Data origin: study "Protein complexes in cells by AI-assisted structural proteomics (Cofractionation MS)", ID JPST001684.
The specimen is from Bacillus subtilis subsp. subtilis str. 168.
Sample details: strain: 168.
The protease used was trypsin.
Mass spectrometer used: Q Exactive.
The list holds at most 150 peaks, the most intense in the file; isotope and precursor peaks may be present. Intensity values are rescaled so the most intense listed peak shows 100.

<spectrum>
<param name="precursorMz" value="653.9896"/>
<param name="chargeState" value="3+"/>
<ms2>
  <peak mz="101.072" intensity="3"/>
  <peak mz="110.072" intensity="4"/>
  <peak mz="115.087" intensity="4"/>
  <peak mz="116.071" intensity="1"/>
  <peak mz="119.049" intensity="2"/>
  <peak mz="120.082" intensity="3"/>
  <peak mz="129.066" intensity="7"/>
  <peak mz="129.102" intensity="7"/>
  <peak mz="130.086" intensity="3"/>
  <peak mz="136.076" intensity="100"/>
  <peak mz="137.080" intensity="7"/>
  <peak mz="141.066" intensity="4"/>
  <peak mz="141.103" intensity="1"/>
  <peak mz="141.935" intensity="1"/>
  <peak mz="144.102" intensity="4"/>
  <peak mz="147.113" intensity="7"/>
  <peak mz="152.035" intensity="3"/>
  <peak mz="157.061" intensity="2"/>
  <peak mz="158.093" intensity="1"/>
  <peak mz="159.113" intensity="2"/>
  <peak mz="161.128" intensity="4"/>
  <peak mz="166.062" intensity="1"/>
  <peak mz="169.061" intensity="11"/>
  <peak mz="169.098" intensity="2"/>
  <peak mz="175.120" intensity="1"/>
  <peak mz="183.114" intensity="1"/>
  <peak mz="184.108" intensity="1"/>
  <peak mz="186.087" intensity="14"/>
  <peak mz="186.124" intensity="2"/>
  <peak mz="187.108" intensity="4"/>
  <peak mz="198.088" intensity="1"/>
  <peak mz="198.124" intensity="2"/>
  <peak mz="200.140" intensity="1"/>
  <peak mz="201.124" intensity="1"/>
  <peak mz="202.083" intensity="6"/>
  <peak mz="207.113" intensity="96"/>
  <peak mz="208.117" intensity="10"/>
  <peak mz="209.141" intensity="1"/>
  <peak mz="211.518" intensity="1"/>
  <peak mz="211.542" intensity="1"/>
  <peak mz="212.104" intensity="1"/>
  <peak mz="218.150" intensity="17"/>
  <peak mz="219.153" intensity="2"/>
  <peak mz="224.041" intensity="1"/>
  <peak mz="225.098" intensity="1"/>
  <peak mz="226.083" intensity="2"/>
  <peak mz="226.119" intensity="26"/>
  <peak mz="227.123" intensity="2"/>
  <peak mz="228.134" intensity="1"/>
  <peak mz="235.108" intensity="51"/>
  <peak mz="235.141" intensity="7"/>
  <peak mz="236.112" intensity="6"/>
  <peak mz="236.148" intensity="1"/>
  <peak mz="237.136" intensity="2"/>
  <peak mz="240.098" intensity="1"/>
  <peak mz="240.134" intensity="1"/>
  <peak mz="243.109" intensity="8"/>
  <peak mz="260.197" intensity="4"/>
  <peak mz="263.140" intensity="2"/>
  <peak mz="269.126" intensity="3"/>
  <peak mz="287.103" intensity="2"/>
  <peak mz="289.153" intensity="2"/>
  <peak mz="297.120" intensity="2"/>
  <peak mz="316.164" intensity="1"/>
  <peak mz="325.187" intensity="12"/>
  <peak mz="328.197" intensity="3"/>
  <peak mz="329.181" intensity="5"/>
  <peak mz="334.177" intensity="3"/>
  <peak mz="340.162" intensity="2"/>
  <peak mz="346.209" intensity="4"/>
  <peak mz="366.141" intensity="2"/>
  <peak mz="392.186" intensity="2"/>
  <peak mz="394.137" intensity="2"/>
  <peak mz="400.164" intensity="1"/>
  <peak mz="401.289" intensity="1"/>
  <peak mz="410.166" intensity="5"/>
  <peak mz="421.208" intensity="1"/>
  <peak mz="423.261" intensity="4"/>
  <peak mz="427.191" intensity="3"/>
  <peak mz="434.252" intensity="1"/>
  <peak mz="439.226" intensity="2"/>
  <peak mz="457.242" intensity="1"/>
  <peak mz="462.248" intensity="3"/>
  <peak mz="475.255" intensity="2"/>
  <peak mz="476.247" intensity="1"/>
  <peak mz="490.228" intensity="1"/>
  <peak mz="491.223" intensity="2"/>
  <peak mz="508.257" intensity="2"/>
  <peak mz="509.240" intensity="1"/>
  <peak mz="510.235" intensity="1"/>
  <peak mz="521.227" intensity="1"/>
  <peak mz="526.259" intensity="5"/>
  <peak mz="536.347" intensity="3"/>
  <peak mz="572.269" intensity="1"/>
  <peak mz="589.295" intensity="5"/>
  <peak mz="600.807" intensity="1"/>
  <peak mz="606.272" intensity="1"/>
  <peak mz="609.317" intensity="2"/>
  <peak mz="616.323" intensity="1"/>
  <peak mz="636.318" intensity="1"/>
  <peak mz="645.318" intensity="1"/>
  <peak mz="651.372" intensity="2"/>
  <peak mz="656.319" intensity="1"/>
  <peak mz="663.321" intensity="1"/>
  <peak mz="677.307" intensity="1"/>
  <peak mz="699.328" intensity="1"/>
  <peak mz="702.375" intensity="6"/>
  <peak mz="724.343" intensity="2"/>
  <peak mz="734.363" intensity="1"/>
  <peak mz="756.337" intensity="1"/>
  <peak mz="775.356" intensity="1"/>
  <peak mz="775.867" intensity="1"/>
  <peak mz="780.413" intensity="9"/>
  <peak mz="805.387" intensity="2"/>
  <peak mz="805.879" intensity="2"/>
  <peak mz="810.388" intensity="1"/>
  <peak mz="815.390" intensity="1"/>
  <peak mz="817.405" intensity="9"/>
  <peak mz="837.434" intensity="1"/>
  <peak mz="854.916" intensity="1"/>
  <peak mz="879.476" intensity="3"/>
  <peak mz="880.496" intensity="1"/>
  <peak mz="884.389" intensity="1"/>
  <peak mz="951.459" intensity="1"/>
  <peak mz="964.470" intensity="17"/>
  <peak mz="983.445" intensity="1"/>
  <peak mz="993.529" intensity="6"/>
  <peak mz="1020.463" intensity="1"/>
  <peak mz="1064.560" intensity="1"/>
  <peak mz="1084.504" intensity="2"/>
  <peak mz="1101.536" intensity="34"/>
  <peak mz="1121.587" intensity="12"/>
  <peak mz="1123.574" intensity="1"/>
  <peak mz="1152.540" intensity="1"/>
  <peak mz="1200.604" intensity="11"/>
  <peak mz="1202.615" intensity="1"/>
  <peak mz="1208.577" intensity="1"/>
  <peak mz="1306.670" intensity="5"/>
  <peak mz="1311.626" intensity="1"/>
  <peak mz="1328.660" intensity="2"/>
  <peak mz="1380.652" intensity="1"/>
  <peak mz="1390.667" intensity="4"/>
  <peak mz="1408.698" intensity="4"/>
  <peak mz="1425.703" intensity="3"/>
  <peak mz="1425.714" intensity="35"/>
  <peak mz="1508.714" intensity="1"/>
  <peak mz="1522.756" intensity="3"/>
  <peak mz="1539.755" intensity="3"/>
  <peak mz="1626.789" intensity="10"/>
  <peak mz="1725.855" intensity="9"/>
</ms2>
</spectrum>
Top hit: unknown
Measured neutral mass: 1958.947 Da